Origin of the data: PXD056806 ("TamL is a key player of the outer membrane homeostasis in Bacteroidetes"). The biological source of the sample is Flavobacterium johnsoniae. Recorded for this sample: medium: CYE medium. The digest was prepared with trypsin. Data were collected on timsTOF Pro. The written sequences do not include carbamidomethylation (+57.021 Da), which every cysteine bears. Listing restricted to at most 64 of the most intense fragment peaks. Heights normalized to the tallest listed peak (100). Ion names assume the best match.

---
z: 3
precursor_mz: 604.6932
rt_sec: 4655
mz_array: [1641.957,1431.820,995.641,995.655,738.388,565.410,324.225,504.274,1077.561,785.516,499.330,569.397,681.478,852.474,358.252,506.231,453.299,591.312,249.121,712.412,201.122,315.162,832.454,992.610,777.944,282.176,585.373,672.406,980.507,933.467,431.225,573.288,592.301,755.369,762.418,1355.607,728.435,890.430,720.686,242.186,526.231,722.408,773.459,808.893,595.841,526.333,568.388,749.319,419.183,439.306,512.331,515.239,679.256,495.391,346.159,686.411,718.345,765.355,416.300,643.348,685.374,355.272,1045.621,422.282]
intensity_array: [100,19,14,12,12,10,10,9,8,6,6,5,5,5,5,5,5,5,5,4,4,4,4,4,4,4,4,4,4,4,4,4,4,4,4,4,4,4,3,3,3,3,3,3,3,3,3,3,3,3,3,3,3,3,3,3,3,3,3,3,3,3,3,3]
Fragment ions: y4 = 504.274 | y5 = 591.312 | y6 = 738.388 | y8 = 980.507 | y9 = 1077.561 | y12 = 1431.820 | y14 = 1641.957 | internal LLK = 355.272 | internal PLLLK = 565.410
Call: AVPLLLKPELFSSLER [0.90]
PTMs: none | Elemental formula: C85H142N20O23 | Calculated mass: 1811.0557 Da | Matched intensity: 42% | Backbone bonds with an ion: 7 of 15 | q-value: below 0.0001 | Protein's organism: Flavobacterium johnsoniae | Residues the ladder does not order: A1-V2, P3-L4, L5-K7, E9-L10, S13-R16